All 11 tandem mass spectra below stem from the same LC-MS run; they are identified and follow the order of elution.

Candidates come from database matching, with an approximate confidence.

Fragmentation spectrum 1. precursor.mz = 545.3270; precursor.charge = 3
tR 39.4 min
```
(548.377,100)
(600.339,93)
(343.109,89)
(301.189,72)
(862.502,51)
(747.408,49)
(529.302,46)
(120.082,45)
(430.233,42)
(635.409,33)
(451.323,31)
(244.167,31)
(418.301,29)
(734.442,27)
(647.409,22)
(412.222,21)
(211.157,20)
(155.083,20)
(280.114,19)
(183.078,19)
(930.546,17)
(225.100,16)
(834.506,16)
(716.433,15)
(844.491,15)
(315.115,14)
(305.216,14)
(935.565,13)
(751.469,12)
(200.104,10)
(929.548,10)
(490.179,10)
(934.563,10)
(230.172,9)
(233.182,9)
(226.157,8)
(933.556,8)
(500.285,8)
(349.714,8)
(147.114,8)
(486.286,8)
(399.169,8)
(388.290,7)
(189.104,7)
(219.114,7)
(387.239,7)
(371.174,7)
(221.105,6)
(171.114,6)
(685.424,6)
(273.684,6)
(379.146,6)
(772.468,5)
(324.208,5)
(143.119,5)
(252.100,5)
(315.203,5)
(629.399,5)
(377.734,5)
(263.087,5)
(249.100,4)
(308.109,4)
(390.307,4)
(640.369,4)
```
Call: [+304.2071]-LQTSQHSPK[+304.2071]
Confidence in the match: almost certain, 99%
Competing matches: none
Monoisotopic mass: 1632.9444 Da
Identified fragments: y2 at 548.38; b5 at 862.50; y3 at 635.41; y1 at 451.32; b1 at 418.30; b4 at 734.44; b3 at 647.41; a5 at 834.51; b4-H2O at 716.43; b5-H2O at 844.49; whole tag at 305.22; b6++ at 500.29; y4 at 772.47; b3-H2O at 629.40; y4-H2O++ at 377.73; a1 at 390.31

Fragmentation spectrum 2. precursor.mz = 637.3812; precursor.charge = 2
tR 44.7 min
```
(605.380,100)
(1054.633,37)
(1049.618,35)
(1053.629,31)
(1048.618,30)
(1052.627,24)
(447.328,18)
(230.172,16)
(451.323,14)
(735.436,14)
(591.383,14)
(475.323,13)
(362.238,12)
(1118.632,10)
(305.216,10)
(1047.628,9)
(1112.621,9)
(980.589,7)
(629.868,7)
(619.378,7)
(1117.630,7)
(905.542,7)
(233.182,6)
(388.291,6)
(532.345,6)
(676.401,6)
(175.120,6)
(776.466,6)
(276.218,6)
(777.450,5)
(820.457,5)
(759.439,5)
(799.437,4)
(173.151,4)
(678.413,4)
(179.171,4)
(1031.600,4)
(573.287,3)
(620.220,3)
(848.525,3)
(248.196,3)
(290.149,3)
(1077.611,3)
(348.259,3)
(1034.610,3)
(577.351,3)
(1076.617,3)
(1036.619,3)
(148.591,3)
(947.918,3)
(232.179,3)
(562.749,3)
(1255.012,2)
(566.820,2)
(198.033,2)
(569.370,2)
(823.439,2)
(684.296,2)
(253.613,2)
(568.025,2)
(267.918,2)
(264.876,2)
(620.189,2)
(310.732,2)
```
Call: [+304.2071]-GIGSGM[+15.9949]K[+304.2071]
Confidence in the match: highly likely, 90%
Competing matches: none
Monoisotopic mass: 1272.7357 Da
Identified fragments: precursor-CH4SO++ at 605.38; a2 at 447.33; y1 at 451.32; y5-CH4SO at 735.44; a4 at 591.38; b2 at 475.32; b1 at 362.24; whole tag at 305.22; b4 at 619.38; b3 at 532.35; b5 at 676.40; b6-CH4SO at 759.44; y5 at 799.44; y4-CH4SO at 678.41; y6-CH4SO at 848.53; b6 at 823.44

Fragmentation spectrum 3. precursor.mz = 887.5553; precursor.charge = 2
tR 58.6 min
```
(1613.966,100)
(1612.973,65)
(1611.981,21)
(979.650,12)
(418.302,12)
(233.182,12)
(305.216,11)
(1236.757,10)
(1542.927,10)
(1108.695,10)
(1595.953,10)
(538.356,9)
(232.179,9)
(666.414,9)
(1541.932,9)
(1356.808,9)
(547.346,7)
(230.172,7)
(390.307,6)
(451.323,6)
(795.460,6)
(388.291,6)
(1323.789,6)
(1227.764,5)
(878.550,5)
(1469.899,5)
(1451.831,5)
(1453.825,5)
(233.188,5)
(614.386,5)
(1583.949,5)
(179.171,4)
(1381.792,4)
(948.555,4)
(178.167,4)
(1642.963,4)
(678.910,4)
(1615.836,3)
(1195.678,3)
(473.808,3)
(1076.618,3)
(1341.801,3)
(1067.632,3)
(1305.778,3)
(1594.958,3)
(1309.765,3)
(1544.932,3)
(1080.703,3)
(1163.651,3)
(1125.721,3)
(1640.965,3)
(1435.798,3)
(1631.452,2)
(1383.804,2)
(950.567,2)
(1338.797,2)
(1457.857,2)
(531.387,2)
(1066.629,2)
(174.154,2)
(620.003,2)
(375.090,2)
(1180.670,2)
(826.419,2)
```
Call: [+304.2071]-IEK[+304.2071]EQSK[+304.2071]
Confidence in the match: almost certain, 99%
Competing matches: none
Monoisotopic mass: 1773.0818 Da
Identified fragments: b3 at 979.65; b1 at 418.30; whole tag at 305.22; b5 at 1236.76; b4 at 1108.70; y2 at 538.36; y3 at 666.41; y6 at 1356.81; b2 at 547.35; a1 at 390.31; y1 at 451.32; y4 at 795.46; b6 at 1323.79; y5 at 1227.76; precursor-H2O++ at 878.55; y5++ at 614.39; y6++ at 678.91; b6-H2O at 1305.78; a4 at 1080.70; y6-H2O at 1338.80

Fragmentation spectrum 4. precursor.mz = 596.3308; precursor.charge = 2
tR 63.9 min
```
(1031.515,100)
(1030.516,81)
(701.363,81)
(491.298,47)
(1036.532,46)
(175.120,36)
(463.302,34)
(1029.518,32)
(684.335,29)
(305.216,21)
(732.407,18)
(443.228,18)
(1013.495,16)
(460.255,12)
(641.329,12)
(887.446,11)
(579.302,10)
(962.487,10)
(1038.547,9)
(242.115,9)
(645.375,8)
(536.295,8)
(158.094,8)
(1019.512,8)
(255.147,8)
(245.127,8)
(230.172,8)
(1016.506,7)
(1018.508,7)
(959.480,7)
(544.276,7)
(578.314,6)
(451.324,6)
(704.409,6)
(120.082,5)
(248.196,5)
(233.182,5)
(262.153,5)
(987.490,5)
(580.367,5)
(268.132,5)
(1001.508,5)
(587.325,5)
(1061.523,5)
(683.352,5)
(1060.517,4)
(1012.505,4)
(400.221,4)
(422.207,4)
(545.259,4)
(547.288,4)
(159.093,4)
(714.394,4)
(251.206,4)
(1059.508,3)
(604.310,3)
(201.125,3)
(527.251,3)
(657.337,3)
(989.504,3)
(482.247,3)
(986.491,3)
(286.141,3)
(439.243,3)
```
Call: [+304.2071]-WPGSPTSR
Confidence in the match: almost certain, 99%
Competing matches: none
Monoisotopic mass: 1190.6369 Da
Identified fragments: y7 at 701.36; b1 at 491.30; y1 at 175.12; a1 at 463.30; y7-NH3 at 684.34; whole tag at 305.22; b4 at 732.41; y4-NH3 at 443.23; y4 at 460.26; internal-PGS at 242.12; b3 at 645.38; y1-NH3 at 158.09; y2-NH3 at 245.13; a4 at 704.41; y2 at 262.15; internal-SPT-H2O at 268.13; precursor-H2O++ at 587.33; y7-H2O at 683.35; y5 at 547.29; Imm-W at 159.09; b4-H2O at 714.39; y6 at 604.31; internal-PGSPTS at 527.25; internal-SPT at 286.14

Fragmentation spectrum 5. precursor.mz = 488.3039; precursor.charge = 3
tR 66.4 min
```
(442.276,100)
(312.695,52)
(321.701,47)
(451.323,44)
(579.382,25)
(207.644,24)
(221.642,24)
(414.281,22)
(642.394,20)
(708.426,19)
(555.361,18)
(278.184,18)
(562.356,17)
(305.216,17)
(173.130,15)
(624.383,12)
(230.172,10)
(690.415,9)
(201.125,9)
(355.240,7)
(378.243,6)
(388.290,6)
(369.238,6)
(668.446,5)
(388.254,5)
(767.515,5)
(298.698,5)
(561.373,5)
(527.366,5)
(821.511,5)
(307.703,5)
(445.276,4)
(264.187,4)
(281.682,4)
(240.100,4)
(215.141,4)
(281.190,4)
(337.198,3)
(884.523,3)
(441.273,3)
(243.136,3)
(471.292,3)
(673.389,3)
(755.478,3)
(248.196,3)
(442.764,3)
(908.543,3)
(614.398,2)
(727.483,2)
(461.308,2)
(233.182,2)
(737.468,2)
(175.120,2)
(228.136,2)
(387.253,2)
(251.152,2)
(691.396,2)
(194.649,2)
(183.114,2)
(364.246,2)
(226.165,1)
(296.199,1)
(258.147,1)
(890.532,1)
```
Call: [+304.2071]-HLSLEQK[+304.2071]
Confidence in the match: almost certain, 99%
Competing matches: none
Monoisotopic mass: 1461.8801 Da
Identified fragments: b1 at 442.28; b3-H2O++ at 312.70; b3++ at 321.70; y1 at 451.32; y2 at 579.38; b1++ at 221.64; a1 at 414.28; b3 at 642.39; y3 at 708.43; b2 at 555.36; b2++ at 278.18; y2-NH3 at 562.36; whole tag at 305.22; internal-LS-CO at 173.13; b3-H2O at 624.38; y3-H2O at 690.42; internal-LS at 201.13; b4++ at 378.24; b4-H2O++ at 369.24; y2-H2O at 561.37; a2 at 527.37; y4 at 821.51; y2-NH3++ at 281.68; internal-LE-CO at 215.14; b5 at 884.52; internal-LE at 243.14; b4 at 755.48; b5++ at 442.76; y5 at 908.54; a3 at 614.40; a4 at 727.48; b4-H2O at 737.47; y3-NH3 at 691.40; internal-LS-H2O at 183.11; y1++ at 226.17; y5-H2O at 890.53

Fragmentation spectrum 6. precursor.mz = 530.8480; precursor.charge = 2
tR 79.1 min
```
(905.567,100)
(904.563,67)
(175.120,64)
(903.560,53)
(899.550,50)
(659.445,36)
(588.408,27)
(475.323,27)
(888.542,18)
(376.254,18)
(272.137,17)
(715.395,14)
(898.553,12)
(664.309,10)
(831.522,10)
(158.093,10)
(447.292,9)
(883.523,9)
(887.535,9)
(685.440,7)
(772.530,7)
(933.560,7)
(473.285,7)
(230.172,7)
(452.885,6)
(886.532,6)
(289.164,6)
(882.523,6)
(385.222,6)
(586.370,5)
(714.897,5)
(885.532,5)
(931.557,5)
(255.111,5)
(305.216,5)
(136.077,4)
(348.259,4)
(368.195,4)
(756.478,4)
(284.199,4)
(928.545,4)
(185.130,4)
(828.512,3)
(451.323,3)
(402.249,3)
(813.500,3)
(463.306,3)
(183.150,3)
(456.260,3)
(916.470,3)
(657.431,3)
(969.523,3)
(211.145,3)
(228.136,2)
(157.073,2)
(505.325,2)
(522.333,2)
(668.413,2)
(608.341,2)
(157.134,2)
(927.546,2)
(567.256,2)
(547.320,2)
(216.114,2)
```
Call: [+304.2071]-AVIALNR
Confidence in the match: almost certain, 99%
Competing matches: none
Monoisotopic mass: 1059.6725 Da
Identified fragments: y1 at 175.12; b4 at 659.45; b3 at 588.41; b2 at 475.32; b1 at 376.25; y2-NH3 at 272.14; y1-NH3 at 158.09; y6 at 685.44; b5 at 772.53; y4 at 473.29; y2 at 289.16; y3-NH3 at 385.22; y5 at 586.37; whole tag at 305.22; a1 at 348.26; internal-VIA at 284.20; y3 at 402.25; y4-NH3 at 456.26; precursor-NH3++ at 522.33; y6-NH3 at 668.41

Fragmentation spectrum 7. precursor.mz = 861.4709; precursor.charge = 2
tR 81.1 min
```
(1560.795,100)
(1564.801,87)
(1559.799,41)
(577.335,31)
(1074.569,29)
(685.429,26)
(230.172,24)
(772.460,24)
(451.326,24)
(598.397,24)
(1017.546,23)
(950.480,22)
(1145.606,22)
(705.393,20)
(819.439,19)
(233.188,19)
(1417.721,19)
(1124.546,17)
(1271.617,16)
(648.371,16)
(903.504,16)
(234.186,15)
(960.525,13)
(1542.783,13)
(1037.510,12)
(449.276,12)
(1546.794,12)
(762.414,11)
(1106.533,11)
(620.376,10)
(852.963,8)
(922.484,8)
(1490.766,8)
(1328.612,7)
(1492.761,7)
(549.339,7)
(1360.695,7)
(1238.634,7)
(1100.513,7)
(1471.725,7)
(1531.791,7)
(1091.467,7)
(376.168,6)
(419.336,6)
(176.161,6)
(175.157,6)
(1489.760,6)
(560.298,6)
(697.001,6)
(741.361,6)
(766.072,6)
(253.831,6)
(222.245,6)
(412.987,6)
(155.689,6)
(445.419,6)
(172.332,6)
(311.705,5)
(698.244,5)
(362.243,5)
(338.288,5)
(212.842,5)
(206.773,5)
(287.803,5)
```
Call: [+304.2071]-GSQAGGGMSSFK[+304.2071]
Confidence in the match: almost certain, 99%
Competing matches: none
Monoisotopic mass: 1720.9063 Da
Identified fragments: b3 at 577.34; y8 at 1074.57; y3 at 685.43; y4 at 772.46; y1 at 451.33; y2 at 598.40; y7 at 1017.55; b8 at 950.48; y9 at 1145.61; b5 at 705.39; b7 at 819.44; b10 at 1124.55; b11 at 1271.62; b4 at 648.37; y5 at 903.50; y6 at 960.53; b9 at 1037.51; b2 at 449.28; b6 at 762.41; b10-H2O at 1106.53; a4 at 620.38; precursor-NH3++ at 852.96; a8 at 922.48; a3 at 549.34; y11 at 1360.70; b1 at 362.24

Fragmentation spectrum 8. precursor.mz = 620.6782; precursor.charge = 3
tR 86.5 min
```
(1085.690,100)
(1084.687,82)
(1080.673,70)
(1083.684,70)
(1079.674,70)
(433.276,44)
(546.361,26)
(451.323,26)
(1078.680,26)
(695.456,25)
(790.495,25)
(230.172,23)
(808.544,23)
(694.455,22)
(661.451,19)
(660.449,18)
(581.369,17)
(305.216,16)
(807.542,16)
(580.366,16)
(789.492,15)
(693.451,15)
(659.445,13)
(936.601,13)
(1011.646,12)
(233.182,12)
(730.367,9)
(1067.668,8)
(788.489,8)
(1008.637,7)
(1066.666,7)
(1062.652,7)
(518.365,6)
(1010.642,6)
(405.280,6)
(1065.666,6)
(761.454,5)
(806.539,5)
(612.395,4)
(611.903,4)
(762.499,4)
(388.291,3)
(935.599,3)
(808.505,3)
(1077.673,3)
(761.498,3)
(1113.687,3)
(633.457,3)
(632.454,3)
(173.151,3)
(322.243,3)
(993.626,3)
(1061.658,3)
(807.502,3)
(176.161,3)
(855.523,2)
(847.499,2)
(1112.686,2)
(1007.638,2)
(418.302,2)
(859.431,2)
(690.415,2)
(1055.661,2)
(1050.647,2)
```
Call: [+304.2071]-LQGSALQQPFHSSR
Confidence in the match: highly likely, 90%
Competing matches: none
Monoisotopic mass: 1858.9974 Da
Identified fragments: b2 at 546.36; whole tag at 305.22; y6 at 730.37; a2 at 518.37; b5 at 761.45; b1 at 418.30; b4 at 690.42

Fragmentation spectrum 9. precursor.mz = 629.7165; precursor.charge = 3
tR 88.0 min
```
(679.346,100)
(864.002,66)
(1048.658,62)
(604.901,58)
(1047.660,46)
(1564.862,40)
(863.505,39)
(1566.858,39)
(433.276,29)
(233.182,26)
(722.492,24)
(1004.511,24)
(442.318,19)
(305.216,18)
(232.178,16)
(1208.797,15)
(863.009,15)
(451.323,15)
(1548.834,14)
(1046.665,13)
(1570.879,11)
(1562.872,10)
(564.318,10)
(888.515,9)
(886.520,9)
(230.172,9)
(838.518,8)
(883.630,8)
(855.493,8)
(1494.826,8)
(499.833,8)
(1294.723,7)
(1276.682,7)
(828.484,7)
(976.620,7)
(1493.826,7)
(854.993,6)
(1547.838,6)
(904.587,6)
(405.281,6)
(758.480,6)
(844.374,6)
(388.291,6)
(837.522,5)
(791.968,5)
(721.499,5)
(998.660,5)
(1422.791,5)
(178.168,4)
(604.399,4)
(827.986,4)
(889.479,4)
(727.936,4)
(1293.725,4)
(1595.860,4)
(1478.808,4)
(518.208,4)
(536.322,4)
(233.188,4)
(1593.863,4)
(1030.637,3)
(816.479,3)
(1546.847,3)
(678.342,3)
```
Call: [+304.2071]-QMDPLDK[+304.2071]K[+304.2071]
Confidence in the match: almost certain, 99%
Competing matches: none
Monoisotopic mass: 1886.1117 Da
Identified fragments: b3 at 679.35; y5++ at 604.90; b1 at 433.28; b6 at 1004.51; y2++ at 442.32; whole tag at 305.22; y5 at 1208.80; y1 at 451.32; b2 at 564.32; y2 at 883.63; y3++ at 499.83; a1 at 405.28; internal-PLDK[+304.2071] at 758.48; y3 at 998.66; b5 at 889.48; y7++ at 727.94; a2 at 536.32

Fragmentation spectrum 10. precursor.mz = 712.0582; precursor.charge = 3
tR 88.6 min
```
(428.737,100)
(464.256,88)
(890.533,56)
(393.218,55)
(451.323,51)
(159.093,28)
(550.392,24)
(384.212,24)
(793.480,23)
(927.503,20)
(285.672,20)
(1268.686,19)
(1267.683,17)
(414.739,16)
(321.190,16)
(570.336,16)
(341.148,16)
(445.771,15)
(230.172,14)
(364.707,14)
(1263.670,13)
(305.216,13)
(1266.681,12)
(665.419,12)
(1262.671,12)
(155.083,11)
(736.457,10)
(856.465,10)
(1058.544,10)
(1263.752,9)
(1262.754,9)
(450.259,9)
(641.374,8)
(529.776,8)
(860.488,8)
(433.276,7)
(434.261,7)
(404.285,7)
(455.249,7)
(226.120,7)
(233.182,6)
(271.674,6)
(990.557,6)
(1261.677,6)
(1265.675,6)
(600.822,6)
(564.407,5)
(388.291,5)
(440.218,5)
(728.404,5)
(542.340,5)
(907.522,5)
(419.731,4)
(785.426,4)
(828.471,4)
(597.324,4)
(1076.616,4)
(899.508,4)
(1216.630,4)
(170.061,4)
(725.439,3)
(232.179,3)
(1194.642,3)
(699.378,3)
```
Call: [+304.2071]-AGHASGAAMWPGADVK[+304.2071]
Confidence in the match: almost certain, 99%
Competing matches: none
Monoisotopic mass: 2133.1286 Da
Identified fragments: b7++ at 428.74; b8++ at 464.26; y6 at 890.53; b6++ at 393.22; y1 at 451.32; Imm-W at 159.09; y2 at 550.39; b6-H2O++ at 384.21; y5 at 793.48; b8 at 927.50; b3++ at 285.67; b4++ at 321.19; b3 at 570.34; internal-PGAD at 341.15; y6++ at 445.77; b5++ at 364.71; whole tag at 305.22; y3 at 665.42; internal-PG at 155.08; y4 at 736.46; b7 at 856.47; b9 at 1058.54; b4 at 641.37; b9++ at 529.78; b2 at 433.28; b8-H2O++ at 455.25; internal-PGA at 226.12; y9-NH3 at 1261.68; internal-PGADV at 440.22; b5 at 728.40; a3 at 542.34; b7-H2O++ at 419.73; b6 at 785.43; a7 at 828.47; y7 at 1076.62; a8 at 899.51

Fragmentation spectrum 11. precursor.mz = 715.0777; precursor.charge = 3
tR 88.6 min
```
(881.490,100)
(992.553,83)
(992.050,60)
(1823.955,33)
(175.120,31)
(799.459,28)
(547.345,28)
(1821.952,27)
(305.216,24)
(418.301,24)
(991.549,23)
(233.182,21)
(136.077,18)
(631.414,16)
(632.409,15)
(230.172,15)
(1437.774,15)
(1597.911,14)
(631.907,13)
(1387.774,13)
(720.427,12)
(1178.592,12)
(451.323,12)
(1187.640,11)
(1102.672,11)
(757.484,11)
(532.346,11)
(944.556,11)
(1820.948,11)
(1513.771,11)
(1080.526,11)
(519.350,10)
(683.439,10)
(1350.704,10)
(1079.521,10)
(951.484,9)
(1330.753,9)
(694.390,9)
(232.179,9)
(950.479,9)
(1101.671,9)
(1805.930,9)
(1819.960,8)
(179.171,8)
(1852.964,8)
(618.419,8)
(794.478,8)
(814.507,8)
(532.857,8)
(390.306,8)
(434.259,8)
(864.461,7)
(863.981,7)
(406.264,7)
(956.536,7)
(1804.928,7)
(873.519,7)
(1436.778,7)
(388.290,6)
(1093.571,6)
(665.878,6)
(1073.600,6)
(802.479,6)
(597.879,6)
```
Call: [+304.2071]-EK[+304.2071]VVEATNSMTAVR
Confidence in the match: highly likely, 90%
Competing matches: none
Monoisotopic mass: 2142.1964 Da
Identified fragments: y1 at 175.12; whole tag at 305.22; y11 at 1178.59; y10 M+1 at 1080.53; y10 at 1079.52; y9 M+1 at 951.48; y9 at 950.48; b4++ at 532.86; b1 at 434.26; a1 at 406.26

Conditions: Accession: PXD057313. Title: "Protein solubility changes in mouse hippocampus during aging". Sampled organism(s): Mus musculus. Experimental condition: run type: fraction series; material: hippocampus; fraction: 1. Cleavage enzyme: trypsin. These are HCD spectra acquired on Orbitrap Exploris 480.